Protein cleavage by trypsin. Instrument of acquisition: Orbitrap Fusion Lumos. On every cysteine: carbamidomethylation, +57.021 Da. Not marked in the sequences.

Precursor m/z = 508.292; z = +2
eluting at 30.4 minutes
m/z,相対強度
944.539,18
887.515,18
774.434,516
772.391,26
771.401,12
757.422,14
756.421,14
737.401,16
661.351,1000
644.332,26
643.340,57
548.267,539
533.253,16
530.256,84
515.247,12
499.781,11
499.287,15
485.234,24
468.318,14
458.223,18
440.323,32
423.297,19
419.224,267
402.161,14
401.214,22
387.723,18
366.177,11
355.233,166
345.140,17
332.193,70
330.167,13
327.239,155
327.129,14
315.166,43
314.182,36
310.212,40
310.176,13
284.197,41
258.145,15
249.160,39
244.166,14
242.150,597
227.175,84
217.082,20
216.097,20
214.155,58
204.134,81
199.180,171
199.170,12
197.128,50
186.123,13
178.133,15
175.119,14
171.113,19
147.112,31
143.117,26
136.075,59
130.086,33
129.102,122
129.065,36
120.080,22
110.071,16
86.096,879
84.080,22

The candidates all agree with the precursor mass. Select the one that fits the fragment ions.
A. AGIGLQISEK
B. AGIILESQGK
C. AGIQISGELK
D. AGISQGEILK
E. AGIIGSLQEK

Result: B, AGIILESQGK.

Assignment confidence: 0.99
Identified fragments:
* 84.080 = immonium K-NH3
* 86.096 = immonium L/I
* 129.065 = b2
* 129.102 = y1-H2O
* 130.086 = y1-NH3
* 143.117 = internal GI-CO
* 147.112 = y1
* 171.113 = internal GI
* 186.123 = y2-H2O
* 199.180 = internal II-CO
* 204.134 = y2
* 214.155 = a3
* 216.097 = internal SQ
* 217.082 = internal ES
* 227.175 = internal II
* 242.150 = b3
* 284.197 = internal GII
* 314.182 = y3-H2O
* 315.166 = y3-NH3
* 327.129 = internal ESQ-H2O
* 327.239 = a4
* 330.167 = internal LES
* 332.193 = y3
* 345.140 = internal ESQ
* 355.233 = b4
* 387.723 = y7++
* 401.214 = y4-H2O
* 402.161 = internal ESQG
* 419.224 = y4
* 440.323 = a5
* 458.223 = internal LESQ
* 468.318 = b5
* 499.287 = precursor-H2O++
* 499.781 = precursor-NH3++
* 530.256 = y5-H2O
* 548.267 = y5
* 643.340 = y6-H2O
* 661.351 = y6
* 756.421 = y7-H2O
* 774.434 = y7
* 887.515 = y8
* 944.539 = y9